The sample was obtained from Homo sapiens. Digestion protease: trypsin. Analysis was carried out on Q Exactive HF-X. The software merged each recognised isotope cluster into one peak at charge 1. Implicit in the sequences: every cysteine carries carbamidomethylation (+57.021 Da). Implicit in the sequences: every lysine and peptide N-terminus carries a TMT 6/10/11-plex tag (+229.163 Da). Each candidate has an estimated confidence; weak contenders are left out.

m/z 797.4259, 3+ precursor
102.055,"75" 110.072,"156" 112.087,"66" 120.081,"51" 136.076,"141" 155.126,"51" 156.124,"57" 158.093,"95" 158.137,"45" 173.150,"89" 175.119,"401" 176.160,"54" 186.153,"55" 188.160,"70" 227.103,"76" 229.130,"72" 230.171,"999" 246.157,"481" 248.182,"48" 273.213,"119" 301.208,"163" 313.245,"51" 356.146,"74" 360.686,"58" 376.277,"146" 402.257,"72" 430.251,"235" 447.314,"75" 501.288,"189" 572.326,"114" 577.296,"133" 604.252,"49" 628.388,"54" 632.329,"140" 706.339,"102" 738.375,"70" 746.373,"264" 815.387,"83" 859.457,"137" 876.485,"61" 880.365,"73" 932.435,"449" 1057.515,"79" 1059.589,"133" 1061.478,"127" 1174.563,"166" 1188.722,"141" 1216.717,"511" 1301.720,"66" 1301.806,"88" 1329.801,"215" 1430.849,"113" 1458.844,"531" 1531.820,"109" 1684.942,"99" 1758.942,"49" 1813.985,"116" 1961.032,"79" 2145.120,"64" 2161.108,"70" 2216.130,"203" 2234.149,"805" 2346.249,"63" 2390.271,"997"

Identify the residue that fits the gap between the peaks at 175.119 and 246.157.
With a residue mass of 71.037, alanine (A) matches the gap of 71.038.

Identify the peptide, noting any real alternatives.
* AEAMNIKIEPEETTEAR (99%)

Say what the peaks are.
175.119 is y(1), 246.157 is y(2), 577.296 is y(5), 706.339 is y(6), 932.435 is y(8), 1061.478 is y(9), 1174.563 is y(10), 1531.820 is y(11), 1758.942 is y(13), 1961.032 is y(15), 301.208 is b(1), 430.251 is b(2), 501.288 is b(3), 632.329 is b(4), 746.373 is b(5), 859.457 is b(6), 1216.717 is b(7), 1329.801 is b(8), 1458.844 is b(9), 1684.942 is b(11), 1813.985 is b(12), 2145.120 is b(15), 158.093 is y(1)-NH3, 229.130 is y(2)-NH3, 273.213 is a(1), 402.257 is a(2), 1188.722 is a(7), 1301.806 is a(8), 1430.849 is a(9), 2390.271 is precursor, 227.103 is internal-EP, 356.146 is internal-EPE, 102.055 is imm(E), 112.087 is imm(R-NH3), 230.171 is intact tag

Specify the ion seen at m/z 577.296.
The ion at m/z 577.296 is y(5), corresponding to the last 5 residues (TTEAR), charge 1+.

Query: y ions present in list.
y1, y2, y5, y6, y8, y9, y10, y11, y13 and y15.